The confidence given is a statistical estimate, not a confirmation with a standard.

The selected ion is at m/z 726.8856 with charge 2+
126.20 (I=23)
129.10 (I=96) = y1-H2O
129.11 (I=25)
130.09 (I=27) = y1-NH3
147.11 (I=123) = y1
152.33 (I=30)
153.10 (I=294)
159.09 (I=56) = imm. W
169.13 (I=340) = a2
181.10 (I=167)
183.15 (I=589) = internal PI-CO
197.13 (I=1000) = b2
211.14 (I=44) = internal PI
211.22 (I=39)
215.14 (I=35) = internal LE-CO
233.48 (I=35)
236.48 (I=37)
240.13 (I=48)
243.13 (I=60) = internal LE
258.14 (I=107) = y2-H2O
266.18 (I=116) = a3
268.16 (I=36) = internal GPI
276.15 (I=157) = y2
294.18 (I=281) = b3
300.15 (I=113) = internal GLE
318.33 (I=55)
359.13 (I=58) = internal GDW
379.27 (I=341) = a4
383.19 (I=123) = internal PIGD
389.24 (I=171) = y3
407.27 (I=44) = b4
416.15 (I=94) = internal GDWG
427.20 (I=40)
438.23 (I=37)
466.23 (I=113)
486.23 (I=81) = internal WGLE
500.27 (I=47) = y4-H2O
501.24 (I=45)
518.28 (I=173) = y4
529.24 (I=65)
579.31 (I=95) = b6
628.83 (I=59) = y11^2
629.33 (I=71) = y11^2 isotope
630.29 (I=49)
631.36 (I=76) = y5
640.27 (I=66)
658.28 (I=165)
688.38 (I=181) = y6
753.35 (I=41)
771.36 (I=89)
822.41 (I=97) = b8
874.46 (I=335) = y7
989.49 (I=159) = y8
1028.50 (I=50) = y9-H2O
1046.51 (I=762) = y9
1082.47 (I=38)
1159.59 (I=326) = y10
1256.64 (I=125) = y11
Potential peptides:
#1 [+26.0157]-LGPIGDWGLEIEK - good, 90%
Mods: an acetaldehyde adduct on the N-terminus; Calculated mass: 1451.7660 Da; Mass error: -6.5 ppm; Bond coverage: 11 of 12; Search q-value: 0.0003; Source protein: Ferredoxin--NADP reductase (Fjoh_1507, A5FJT9); Protein positions: 251-263; Organism: Flavobacterium johnsoniae; Observed mass: 1451.757 Da

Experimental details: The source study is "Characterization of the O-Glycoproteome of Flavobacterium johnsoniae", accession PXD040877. The specimen is from Flavobacterium johnsoniae UW101. The proteins were cleaved with trypsin. The instrument in this experiment was Orbitrap Fusion Lumos.